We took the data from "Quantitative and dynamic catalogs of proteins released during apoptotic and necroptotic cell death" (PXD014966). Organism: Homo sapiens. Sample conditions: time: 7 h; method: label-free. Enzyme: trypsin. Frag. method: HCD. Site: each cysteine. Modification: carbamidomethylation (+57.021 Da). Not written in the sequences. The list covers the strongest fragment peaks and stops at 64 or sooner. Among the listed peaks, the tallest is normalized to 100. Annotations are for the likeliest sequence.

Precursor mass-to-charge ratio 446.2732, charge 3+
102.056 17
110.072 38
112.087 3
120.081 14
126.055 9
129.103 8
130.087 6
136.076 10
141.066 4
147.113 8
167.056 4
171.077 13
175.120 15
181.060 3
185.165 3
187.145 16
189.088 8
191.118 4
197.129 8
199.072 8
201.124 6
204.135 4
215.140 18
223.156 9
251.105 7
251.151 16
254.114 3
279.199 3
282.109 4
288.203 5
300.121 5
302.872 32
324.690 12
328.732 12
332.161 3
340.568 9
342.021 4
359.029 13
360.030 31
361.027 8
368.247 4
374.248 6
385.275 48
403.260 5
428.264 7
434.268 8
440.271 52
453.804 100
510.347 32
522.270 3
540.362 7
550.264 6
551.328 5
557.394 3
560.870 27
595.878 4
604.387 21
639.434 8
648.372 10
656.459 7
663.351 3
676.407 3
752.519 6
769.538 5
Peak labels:
m/z 102.056: a1
m/z 110.072: H immonium
m/z 112.087: R-NH3 immonium
m/z 175.120: y1
m/z 187.145: internal TL-CO
m/z 189.088: a2
m/z 197.129: internal TL-H2O
m/z 199.072: b2-H2O
m/z 215.140: internal TL
m/z 223.156: internal LH-CO
m/z 251.151: internal LH
m/z 279.199: y4^2
m/z 288.203: y2
m/z 300.121: b3-H2O
m/z 328.732: y5^2
m/z 340.568: y8^3
m/z 374.248: y9^3
m/z 385.275: y6^2
m/z 403.260: y10^3
m/z 440.271: prec-H2O^3
m/z 453.804: y7^2
m/z 510.347: y8^2
m/z 540.362: y4-NH3
m/z 550.264: b5-H2O
m/z 557.394: y4
m/z 560.870: y9^2
m/z 595.878: y10-NH3^2
m/z 604.387: y10^2
m/z 639.434: y5-NH3
m/z 656.459: y5
m/z 663.351: b6-H2O
m/z 752.519: y6-NH3
m/z 769.538: y6
Shortlist:
1. ESTLHLVLRLR | 0.99
Monoisotopic mass: 1335.7987 Da | Precursor mass error: -0.7 ppm | Matched intensity: 68% | Precursor neutral mass: 1335.798 Da | Order not fixed by the main ion series: L8-R9